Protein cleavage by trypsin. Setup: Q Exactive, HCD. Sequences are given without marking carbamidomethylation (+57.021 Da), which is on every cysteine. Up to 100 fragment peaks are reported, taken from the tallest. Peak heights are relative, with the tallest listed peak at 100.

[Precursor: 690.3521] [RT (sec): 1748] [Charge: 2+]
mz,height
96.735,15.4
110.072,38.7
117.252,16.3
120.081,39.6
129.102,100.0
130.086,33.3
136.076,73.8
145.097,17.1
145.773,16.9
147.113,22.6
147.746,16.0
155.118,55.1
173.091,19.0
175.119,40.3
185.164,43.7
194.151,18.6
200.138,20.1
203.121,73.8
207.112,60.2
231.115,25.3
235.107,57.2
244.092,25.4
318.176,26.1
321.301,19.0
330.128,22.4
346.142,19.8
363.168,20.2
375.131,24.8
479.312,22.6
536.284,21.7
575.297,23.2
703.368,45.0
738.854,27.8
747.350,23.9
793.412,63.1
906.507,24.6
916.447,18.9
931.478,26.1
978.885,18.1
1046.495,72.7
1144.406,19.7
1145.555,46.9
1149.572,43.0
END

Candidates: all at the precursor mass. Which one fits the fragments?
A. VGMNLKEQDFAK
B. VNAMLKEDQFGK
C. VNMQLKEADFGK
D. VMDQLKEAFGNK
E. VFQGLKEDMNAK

D, that is, VMDQLKEAFGNK. b and y ion matches: 1 for A, 1 for B, 1 for C, 9 for D and 1 for E.

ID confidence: confident
Fragment matches: 120.081 is immonium F; 129.102 is y1-H2O; 130.086 is y1-NH3; 147.113 is y1; 203.121 is a2; 231.115 is b2; 318.176 is y3; 346.142 is b3; 375.131 is int. MDQ; 536.284 is y5; 575.297 is y10^2; 793.412 is y7; 906.507 is y8; 1149.572 is y10